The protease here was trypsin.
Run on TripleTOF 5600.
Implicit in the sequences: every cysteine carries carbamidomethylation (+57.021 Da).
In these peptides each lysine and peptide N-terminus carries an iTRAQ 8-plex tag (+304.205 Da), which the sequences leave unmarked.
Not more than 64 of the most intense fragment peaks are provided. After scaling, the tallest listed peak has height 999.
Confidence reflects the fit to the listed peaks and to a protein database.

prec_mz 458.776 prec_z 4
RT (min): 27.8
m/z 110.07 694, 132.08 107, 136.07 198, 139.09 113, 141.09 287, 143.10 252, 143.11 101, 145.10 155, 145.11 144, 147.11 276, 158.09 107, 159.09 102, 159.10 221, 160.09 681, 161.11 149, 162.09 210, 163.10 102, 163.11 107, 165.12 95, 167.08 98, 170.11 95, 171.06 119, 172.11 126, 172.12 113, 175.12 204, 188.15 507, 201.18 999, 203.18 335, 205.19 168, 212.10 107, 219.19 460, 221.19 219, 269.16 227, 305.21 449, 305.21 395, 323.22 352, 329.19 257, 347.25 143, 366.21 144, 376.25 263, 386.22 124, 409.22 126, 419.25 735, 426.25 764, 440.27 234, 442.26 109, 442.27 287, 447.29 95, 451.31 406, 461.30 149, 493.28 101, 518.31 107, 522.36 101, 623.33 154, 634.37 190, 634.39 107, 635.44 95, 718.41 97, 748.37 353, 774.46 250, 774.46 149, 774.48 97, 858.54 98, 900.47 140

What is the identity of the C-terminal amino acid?
R = arginine.

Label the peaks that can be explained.
175.12 y_1 | 329.19 y_3 | 426.25 y_4 | 858.54 y_5 | 419.25 b_1 | 518.31 b_2 | 748.37 b_4 | 158.09 y_1-NH3 | 409.22 y_4-NH3 | 305.21 whole tag

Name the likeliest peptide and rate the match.
NVDDILKPPGR - 0.99

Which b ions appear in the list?
b1, b2 and b4.

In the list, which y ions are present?
y1, y3, y4 and y5.

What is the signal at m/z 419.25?
m/z 419.25 is identified as b_1, representing the first residue (N), charge 1+.